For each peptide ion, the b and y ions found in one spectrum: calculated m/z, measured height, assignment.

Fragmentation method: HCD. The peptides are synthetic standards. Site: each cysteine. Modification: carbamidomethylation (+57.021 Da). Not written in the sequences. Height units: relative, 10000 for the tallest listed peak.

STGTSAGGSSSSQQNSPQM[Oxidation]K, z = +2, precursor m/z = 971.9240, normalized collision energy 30
(519.2595,10000) "y4"
(1438.6227,6909) "y14"
(606.2916,3628) "y5"
(720.3345,3335) "y6"
(1237.5477,3042) "y11"
(1381.6012,2979) "y13"
(1063.4836,2629) "y9"
(1150.5157,2445) "y10"
(1324.5797,2319) "y12"
(1509.6598,2115) "y15"
(294.1482,1918) "y2"
(848.3931,1786) "y7"
(1424.5884,1349) "b16"
(347.1561,1265) "b4"
(798.8495,1137) "y16++"
(976.4517,1055) "y8"
(1596.6919,1055) "y16"
(505.2253,956) "b6"
(877.8842,900) "y18++"
(189.0870,705) "b2"
(434.1881,634) "b5"
(719.8150,524) "y14++"
(246.1084,496) "b3"
(147.1128,480) "y1"
(1337.5564,420) "b15"
(880.3643,406) "b11"
(755.3336,403) "y15++"
(422.2068,393) "y3"
(1095.4548,374) "b13"
(1223.5134,367) "b14"
(619.2682,363) "b8"
(619.2775,363) "y11++"
(706.3002,306) "b9"

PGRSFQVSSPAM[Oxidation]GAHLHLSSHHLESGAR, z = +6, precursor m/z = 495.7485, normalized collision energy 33
(659.8141,10000) "b13++"
(632.3362,3464) "y6"
(519.2521,3071) "y5"
(385.2012,3025) "y7++"
(473.7407,2666) "b9++"
(619.3042,2600) "y17+++"
(570.2924,2377) "y16+++"
(665.8342,2040) "y12++"
(337.1745,2037) "b6++"
(540.7627,1909) "y10++"
(175.1190,1897) "y1"
(675.3342,1656) "y19+++"
(390.2096,1635) "y4"
(444.2252,1514) "y12+++"
(673.3416,1447) "b6"
(597.3047,1420) "y11++"
(386.7086,1372) "b7++"
(430.2247,1338) "b8++"
(769.3951,1300) "y7"
(155.0815,1288) "b2"
(642.9832,1024) "y18+++"
(545.2831,832) "b5"
(527.6062,759) "y14+++"
(453.7307,665) "y8++"
(722.3762,598) "y13++"
(557.7856,527) "b11++"
(303.1775,447) "y3"
(497.2467,420) "y9++"
(772.4100,417) "b7"
(522.2671,359) "b10++"
(311.1826,350) "b3"
(551.2852,349) "y15+++"
(398.5389,267) "y11+++"

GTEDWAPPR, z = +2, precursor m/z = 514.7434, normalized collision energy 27
(369.2245,10000) "y3"
(440.2616,6138) "y4"
(626.3409,3169) "y5"
(741.3679,2781) "y6"
(870.4105,1317) "y7"
(159.0764,1165) "b2"
(403.1460,1021) "b4"
(660.2624,903) "b6"
(589.2253,873) "b5"
(175.1190,566) "y1"
(272.1717,539) "y2"
(288.1190,267) "b3"
(313.6741,253) "y5++"
(435.7089,147) "y7++"
(486.2327,61) "y8++"
(371.1876,51) "y6++"
(757.3151,48) "b7"
(854.3679,25) "b8"

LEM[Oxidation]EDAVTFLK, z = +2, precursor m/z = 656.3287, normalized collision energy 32
(922.4880,10000) "y8"
(508.3130,9146) "y4"
(1069.5234,8921) "y9"
(793.4454,8140) "y7"
(243.1339,7334) "b2"
(678.4185,5166) "y6"
(147.1128,4197) "y1"
(535.2654,4092) "y9++"
(607.3813,4055) "y5"
(260.1969,3813) "y2"
(407.2653,3774) "y3"
(390.1693,2125) "b3"
(1198.5660,1577) "y10"
(705.2760,676) "b6"
(634.2389,354) "b5"
(804.3444,259) "b7"
(519.2119,246) "b4"